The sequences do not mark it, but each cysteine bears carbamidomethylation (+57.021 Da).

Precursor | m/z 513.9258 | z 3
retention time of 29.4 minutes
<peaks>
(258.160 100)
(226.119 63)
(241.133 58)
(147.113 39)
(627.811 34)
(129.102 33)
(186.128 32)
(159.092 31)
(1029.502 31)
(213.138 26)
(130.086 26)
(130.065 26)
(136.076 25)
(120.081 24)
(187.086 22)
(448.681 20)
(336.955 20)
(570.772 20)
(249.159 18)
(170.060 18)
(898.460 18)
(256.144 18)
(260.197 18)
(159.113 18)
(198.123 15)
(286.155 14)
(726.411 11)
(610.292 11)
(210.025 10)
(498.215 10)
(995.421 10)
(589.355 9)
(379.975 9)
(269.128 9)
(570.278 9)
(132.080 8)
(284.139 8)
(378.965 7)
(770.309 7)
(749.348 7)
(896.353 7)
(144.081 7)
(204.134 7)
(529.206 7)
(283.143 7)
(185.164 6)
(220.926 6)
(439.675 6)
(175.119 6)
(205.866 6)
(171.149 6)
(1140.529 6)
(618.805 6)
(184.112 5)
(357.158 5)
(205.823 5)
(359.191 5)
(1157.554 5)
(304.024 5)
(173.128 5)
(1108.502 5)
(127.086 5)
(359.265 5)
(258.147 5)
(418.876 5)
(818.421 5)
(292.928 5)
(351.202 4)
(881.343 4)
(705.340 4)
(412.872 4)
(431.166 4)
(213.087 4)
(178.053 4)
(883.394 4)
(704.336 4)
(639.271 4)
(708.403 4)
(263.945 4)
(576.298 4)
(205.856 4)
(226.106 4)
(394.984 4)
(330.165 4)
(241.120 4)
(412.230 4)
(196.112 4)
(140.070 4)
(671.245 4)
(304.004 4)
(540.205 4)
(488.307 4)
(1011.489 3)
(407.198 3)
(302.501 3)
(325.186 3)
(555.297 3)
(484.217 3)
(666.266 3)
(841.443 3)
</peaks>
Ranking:
- WVPQMGDHTEVLK - 99%
Modified residues: none; Monoisotopic mass: 1538.7551 Da; Mass error: +0.3 ppm; Bonds covered: 11 of 12; Protein match: Hydroxymethylglutaryl-CoA lyase, mitochondrial (HMGCL, P35914); Location: 81-93; Organism: Homo sapiens; Measured neutral mass: 1538.756 Da
Assignments:
| m/z | ion |
|---|---|
| 129.102 | y(1)-H2O |
| 130.086 | y(1)-NH3 |
| 147.113 | y(1) |
| 159.092 | Imm-W |
| 258.160 | a(2) |
| 260.197 | y(2) |
| 286.155 | b(2) |
| 325.186 | int VPQ |
| 330.165 | int TEV |
| 357.158 | int PQM |
| 359.265 | y(3) |
| 418.876 | y(11)^3 |
| 488.307 | y(4) |
| 529.206 | int PQMGD |
| 570.278 | y(10)-H2O^2 |
| 570.772 | y(10)-NH3^2 |
| 589.355 | y(5) |
| 618.805 | y(11)-H2O^2 |
| 627.811 | y(11)^2 |
| 666.266 | int PQMGDH |
| 708.403 | y(6)-H2O |
| 726.411 | y(6) |
| 841.443 | y(7) |
| 898.460 | y(8) |
| 1011.489 | y(9)-H2O |
| 1029.502 | y(9) |
| 1140.529 | y(10)-NH3 |
| 1157.554 | y(10) |

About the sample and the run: Species of origin: Homo sapiens. Experimental condition: material: oocyte (single cell); time: metaphase II; treatment: in vivo maturation. enzyme=trypsin. Fragmentation was carried out by HCD, with Q Exactive HF as the instrument.